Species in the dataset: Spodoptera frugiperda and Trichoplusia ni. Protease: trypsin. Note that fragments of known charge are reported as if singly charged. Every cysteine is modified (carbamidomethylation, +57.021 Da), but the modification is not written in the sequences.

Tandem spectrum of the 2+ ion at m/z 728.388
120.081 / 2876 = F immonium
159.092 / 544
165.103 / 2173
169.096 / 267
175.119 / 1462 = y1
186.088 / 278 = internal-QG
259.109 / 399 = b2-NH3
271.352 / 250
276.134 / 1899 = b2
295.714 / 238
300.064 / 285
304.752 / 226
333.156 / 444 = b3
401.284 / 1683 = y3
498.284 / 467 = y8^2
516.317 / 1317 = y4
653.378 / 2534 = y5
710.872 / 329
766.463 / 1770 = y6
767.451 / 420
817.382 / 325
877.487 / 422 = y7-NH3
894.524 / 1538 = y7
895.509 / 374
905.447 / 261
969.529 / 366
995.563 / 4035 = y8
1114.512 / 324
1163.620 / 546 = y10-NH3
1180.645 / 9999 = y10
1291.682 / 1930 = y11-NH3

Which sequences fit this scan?
FQGQTQIHDILR - secure, 99%